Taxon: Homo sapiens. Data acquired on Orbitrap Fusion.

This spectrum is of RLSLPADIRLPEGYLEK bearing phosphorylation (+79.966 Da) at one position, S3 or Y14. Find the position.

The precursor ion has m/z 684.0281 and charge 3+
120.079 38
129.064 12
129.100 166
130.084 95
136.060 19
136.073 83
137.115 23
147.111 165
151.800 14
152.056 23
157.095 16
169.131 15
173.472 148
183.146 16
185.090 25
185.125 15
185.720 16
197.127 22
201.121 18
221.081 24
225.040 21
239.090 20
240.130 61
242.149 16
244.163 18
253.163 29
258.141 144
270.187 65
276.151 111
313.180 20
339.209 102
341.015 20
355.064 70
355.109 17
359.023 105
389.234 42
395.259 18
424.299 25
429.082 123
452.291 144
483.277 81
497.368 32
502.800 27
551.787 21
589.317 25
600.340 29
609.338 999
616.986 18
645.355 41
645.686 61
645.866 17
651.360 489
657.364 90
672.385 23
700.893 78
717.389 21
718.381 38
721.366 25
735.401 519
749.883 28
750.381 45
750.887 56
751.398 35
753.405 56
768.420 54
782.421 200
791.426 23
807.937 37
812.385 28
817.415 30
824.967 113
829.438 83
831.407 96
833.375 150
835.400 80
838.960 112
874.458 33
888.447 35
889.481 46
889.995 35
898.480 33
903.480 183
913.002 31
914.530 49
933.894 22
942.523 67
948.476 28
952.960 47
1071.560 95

y13^2 at 750.887, b7 at 833.375 and y7 at 835.400: consistent with S3, not with Y14. S3 is the modified position, so the peptide reads RLS[+79.9663]LPADIRLPEGYLEK.

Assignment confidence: almost certain, 99%
Fragment annotation: 129.10 y1-18 | 130.08 y1-17 | 136.07 imm Y | 147.11 y1 | 253.16 b2-17 | 258.14 y2-18 | 270.19 b2 | 276.15 y2 | 339.21 b3-98 | 389.23 y3 | 452.29 b4-98 | 502.80 b9-98^2 | 551.79 b9^2 | 600.34 y10-18^2 | 651.36 parent-98^3 | 672.39 b12-98^2 | 700.89 b13-98^2 | 721.37 b12^2 | 735.40 b7-98 | 749.88 b13^2 | 750.38 b13^2 isotope | 750.89 y13^2 | 751.40 y13^2 isotope | 782.42 b14-98^2 | 817.42 y7-18 | 831.41 b14^2 | 833.38 b7 | 835.40 y7 | 838.96 b15-98^2 | 898.48 y16-98^2 | 903.48 b16-98^2 | 948.48 y8